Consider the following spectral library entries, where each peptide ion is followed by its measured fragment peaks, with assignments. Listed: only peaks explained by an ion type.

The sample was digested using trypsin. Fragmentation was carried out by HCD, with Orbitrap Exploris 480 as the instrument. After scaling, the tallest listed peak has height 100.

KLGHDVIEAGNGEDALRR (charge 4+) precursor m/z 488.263
  (110.07 9) imm. H
  (175.12 20) y1
  (258.18 12) y4^2+
  (267.64 8) b5-17^2+
  (276.15 19) b5^2+
  (325.69 20) b6^2+
  (408.72 6) y7^2+
  (446.75 7) b8^2+
  (465.75 8) y8^2+
  (485.74 6) y9-17^2+
  (494.26 48) y9^2+
  (515.35 6) y4
  (521.26 6) y10-17^2+
  (529.77 85) y10^2+
  (534.27 7) b5-17
  (551.30 18) b5
  (585.29 24) y11-18^2+
  (594.30 100) y11^2+
  (633.34 12) b6-17
  (650.84 48) y12^2+
  (757.89 9) y14^2+
  (799.40 6) y7-17
ID confidence: 99%